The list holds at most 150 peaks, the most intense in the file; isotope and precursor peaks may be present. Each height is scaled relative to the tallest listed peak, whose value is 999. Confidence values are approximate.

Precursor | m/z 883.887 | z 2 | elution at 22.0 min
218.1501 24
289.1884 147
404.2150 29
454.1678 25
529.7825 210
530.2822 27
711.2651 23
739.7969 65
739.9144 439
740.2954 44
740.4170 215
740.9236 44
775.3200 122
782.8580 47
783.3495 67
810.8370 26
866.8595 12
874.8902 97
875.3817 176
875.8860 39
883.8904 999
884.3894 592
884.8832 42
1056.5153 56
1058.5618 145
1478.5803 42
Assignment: SDNHEQHTQQSADAAK [90%]
Mods: none
Molecular formula: C69H107N25O30
Monoisotopic mass: 1765.7616 Da
Bonds covered: 7 of 15
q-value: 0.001
Protein: Metal-binding protein (PP_5732, A0A140FWT6)
Residues: 30-45
Protein's organism: Pseudomonas putida
Order not shown by the fragments: S1-D2, N3-H4, E5-Q6, H7-A12
Fragment annotation: 218.1501 = y(2); 289.1884 = y(3); 404.2150 = y(4); 454.1678 = b(4); 711.2651 = b(6); 739.7969 = b(13)^2+; 740.2954 = b(13)^2+ isotope; 775.3200 = b(14)^2+; 782.8580 = y(14)^2+; 810.8370 = b(15)^2+; 874.8902 = precursor-H2O^2+; 875.3817 = precursor-NH3^2+; 875.8860 = precursor-NH3^2+ isotope; 883.8904 = precursor^2+; 884.3894 = precursor^2+ isotope; 884.8832 = precursor^2+ 2nd isotope; 1056.5153 = y(10); 1478.5803 = b(13)

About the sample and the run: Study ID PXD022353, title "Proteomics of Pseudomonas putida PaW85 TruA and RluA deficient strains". organism=Pseudomonas putida KT2440. Sample details: strain: PaW85 (KT2440 isogenic); material: whole cells; genotype: truA deletion; medium: M9 glucose + casamino acids; time: mid-log phase. Proteolysis: trypsin. MS instrument: LTQ Orbitrap XL.